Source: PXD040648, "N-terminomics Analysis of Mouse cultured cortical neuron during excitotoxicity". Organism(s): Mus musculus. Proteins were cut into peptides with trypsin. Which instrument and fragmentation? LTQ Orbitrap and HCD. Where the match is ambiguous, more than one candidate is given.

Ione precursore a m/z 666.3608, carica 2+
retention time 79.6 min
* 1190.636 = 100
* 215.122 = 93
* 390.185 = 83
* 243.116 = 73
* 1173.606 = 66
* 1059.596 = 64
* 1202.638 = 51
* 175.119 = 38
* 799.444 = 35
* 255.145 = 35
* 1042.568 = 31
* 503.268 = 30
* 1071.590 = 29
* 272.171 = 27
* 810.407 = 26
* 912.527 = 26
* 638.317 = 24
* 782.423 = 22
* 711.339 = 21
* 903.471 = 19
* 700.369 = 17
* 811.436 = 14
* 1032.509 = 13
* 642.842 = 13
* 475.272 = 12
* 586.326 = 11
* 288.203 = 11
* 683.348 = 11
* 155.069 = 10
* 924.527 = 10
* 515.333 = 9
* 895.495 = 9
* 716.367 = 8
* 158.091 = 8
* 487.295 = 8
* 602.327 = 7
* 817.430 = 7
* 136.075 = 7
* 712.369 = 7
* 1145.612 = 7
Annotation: 158.091 (y1-NH3) | 175.119 (y1) | 255.145 (y2-NH3) | 272.171 (y2) | 586.326 (y5) | 683.348 (y6-NH3) | 700.369 (y6) | 782.423 (y7-NH3) | 799.444 (y7) | 895.495 (y8-NH3) | 912.527 (y8) | 1042.568 (y9-NH3) | 1059.596 (y9)
Candidates:
#1 (+28.03)-PM(+15.99)FIVNTNVPR (90%)
Formula: C60H98N16O16S | Monoisotopic mass: 1330.7067 Da | Protein: Macrophage migration inhibitory factor (Mif, P34884) | Residues the ladder does not order: P1-M2, T7-V9